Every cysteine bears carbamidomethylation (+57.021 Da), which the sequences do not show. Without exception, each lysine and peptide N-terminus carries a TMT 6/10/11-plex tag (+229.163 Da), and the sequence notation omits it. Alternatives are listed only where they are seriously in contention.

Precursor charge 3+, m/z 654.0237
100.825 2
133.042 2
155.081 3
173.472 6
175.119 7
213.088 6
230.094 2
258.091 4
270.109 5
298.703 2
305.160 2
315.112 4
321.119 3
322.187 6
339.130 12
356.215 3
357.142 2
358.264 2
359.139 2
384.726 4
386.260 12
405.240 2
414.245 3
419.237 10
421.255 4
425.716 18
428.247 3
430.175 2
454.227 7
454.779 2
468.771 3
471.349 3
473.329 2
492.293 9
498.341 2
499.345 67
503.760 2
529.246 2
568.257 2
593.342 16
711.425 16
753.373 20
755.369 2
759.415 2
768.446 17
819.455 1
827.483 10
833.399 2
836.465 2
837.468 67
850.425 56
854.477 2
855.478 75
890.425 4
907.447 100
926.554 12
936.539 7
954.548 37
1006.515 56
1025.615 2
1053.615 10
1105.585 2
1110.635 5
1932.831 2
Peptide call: GVLPDGSVVGPCTAVFR
Estimated confidence: near certain, 99%
PTMs: only the fixed ones
Chemical formula: C84[13C]4H143N22[15N]O25S
Calculated monoisotopic mass: 1959.0451 Da
Mass error: +2.1 ppm
Bonds covered: 14 of 16
Protein match: Kazal-like domain-containing protein (CHLRE_14g632450v5, A0A2K3CYT0)
Protein positions: 444-460
Residues whose order the peaks leave open: G1-V2, P4-D5
Peak labels: y8 = 907.447, b7 = 855.478, b3 = 499.345, b7-H2O = 837.468, y9 = 1006.515, y7 = 850.425, b8 = 954.548, y6 = 753.373, y7^2+ = 425.716, b6 = 768.446, y5 = 593.342, b5 = 711.425, a8 = 926.554, b2 = 386.260, b9 = 1053.615, a7 = 827.483, y4 = 492.293, y1 = 175.119, b8-H2O = 936.539, y8^2+ = 454.227, internal-PD = 213.088, y2 = 322.187, b10 = 1110.635, internal-PDG = 270.109, y3 = 421.255, internal-GPC = 315.112, y8-NH3 = 890.425, internal-PC = 258.091, internal-GP = 155.081, a3 = 471.349, y10 = 1105.585, y2-NH3 = 305.160, a2 = 358.264, internal-PC-CO = 230.094, y9^2+ = 503.760, C(cam) immonium = 133.042, y7-NH3 = 833.399, internal-PCTA = 430.175, a9 = 1025.615, internal-PDGS = 357.142, internal-PCTAV = 529.246, internal-PCT = 359.139

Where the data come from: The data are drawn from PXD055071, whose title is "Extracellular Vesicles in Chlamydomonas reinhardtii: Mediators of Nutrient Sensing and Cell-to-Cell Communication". Taxonomy: Chlamydomonas reinhardtii. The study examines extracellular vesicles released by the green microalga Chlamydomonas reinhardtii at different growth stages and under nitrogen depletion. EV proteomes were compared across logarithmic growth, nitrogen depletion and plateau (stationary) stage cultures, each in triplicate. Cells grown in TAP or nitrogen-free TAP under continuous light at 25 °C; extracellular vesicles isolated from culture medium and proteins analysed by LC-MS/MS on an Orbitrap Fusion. Experimental condition: material: extracellular vesicles from culture medium. The proteins underwent trypsin digestion. Which instrument and fragmentation? Orbitrap Fusion and HCD.